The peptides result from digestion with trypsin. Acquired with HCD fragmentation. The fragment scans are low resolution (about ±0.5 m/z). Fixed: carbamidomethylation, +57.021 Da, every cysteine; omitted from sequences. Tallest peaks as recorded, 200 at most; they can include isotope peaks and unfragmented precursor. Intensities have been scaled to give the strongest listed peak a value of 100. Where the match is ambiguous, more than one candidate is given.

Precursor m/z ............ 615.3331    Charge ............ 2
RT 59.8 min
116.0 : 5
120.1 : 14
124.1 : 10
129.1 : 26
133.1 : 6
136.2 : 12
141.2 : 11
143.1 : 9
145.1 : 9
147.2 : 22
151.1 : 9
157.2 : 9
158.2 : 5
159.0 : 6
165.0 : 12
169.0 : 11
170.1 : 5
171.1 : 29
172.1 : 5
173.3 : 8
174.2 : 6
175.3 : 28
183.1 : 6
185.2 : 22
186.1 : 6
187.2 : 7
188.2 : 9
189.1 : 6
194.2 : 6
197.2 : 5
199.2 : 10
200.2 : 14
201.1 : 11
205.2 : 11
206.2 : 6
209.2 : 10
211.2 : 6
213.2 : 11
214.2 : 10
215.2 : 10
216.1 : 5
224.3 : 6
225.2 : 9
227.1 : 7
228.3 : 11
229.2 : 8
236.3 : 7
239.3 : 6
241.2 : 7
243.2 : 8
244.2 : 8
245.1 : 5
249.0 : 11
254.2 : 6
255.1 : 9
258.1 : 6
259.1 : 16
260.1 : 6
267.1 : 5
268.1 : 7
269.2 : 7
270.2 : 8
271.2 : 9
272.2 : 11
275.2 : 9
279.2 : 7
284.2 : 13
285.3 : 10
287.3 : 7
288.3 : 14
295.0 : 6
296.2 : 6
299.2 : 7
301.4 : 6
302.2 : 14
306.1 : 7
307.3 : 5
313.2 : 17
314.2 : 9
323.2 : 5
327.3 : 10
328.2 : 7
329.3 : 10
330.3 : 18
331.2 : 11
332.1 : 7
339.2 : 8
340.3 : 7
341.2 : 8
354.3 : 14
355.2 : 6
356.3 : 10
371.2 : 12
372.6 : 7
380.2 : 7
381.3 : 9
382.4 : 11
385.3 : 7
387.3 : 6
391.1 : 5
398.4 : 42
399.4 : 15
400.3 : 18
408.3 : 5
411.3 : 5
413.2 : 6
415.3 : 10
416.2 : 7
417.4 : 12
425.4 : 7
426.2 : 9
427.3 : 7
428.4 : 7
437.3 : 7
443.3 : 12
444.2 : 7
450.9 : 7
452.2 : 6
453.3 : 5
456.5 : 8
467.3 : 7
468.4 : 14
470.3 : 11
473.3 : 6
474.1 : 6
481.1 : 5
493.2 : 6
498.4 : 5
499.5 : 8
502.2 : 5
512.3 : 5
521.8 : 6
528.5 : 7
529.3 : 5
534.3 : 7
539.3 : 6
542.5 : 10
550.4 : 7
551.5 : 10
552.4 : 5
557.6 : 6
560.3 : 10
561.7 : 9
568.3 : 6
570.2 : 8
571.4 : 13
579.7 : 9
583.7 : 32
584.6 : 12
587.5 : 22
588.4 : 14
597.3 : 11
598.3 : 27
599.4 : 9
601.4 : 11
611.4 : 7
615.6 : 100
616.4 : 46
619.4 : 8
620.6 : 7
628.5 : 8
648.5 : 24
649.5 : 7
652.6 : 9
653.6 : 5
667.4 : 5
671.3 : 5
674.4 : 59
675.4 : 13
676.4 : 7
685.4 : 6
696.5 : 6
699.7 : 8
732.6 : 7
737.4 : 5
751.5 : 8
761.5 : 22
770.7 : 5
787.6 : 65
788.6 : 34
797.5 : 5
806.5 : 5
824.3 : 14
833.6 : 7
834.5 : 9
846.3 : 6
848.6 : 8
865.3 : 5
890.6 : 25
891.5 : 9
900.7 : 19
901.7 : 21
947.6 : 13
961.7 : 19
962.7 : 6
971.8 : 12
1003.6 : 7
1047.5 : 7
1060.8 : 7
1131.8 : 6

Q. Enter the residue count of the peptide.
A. The peptide is 12 residues long.

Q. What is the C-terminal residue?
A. R (arginine).

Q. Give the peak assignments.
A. y1 (175.3), y3 (417.4), y5 (587.5), y6 (674.4), y7 (787.6), y8 (900.7), y9 (971.8), b2 (145.1), b3 (259.1), b4 (330.3), b5 (443.3), y2-H2O (271.2), y4-H2O (512.3), y7-NH3 (770.7), b5-H2O (425.4), y6 13C (675.4), y7 13C (788.6)

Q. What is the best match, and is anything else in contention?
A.
* SGNALLSGLQNR 99%

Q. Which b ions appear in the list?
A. b2, b3, b4 and b5.

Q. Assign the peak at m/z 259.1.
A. That's b3 at m/z 259.1, in other words the first 3 residues (SGN), charge 1+.

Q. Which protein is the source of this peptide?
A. AlgP-related protein (DR_1480, Q9RUB1), residues 205 to 216.